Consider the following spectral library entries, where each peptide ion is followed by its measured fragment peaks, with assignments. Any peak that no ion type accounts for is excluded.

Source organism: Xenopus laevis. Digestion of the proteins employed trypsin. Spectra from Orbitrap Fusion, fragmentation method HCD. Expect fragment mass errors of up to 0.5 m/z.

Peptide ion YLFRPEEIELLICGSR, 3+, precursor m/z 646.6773
136.0 (49) Y immonium;
175.0 (22) y1;
249.2 (32) a2;
319.1 (21) y3;
422.1 (70) y4;
423.2 (22) y4 M+1;
535.2 (100) y5;
536.2 (26) y5 M+1;
589.4 (27) b9^2+;
761.4 (34) y7;
762.4 (19) y7 M+1;
831.7 (56) y14^2+;
890.5 (26) y8;
935.4 (46) b7;
936.5 (24) b7 M+1;
1048.5 (22) b8;
1177.5 (63) b9;
1178.5 (43) b9 M+1;
1290.6 (24) b10
Match confidence: near certain

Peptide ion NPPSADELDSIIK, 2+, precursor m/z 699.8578
129.1 (84) y1-18;
147.1 (42) y1;
184.2 (58) a2;
260.1 (40) y2;
460.3 (35) y4;
558.3 (22) y5-17;
594.6 (35) y11^2+;
642.8 (100) y12^2+;
932.4 (21) y8;
1003.5 (22) y9;
1090.5 (29) y10;
1091.6 (21) y10 M+1;
1187.5 (72) y11;
1188.5 (55) y11 M+1
Match confidence: near certain

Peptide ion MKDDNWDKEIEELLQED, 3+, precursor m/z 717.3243
134.0 (38) y1;
243.1 (34) b2-17;
245.1 (100) y2-18 or b4^2+;
263.0 (20) y2;
373.2 (38) y3-18;
638.2 (15) b10^2+;
673.2 (17) b16^3+;
680.6 (15) y11^2+;
694.0 (19) b11-18^2+;
767.4 (67) b12^2+;
823.9 (53) b13^2+;
905.5 (22) b7;
944.5 (15) b15^2+;
1275.6 (16) b10
Match confidence: near certain

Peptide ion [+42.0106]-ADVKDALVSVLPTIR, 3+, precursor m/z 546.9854
175.1 (8) y1;
229.1 (5) b2;
243.7 (19) y4^2+;
300.2 (11) a3 or y5^2+;
328.1 (9) b3;
389.2 (5) y3;
462.2 (8) b9-18^2+;
468.2 (5) y4-18;
469.3 (6) y4-17;
486.3 (100) y4;
487.2 (25) y4 M+1;
571.2 (12) b5;
599.4 (33) y5;
600.3 (11) y5 M+1;
614.4 (7) a6;
642.3 (20) b6;
698.4 (15) y6;
755.4 (18) b7;
756.3 (7) b7 M+1;
785.5 (34) y7;
786.5 (18) y7 M+1;
854.4 (4) b8;
923.4 (11) b9-18;
924.4 (4) b9-18 M+1
Match confidence: near certain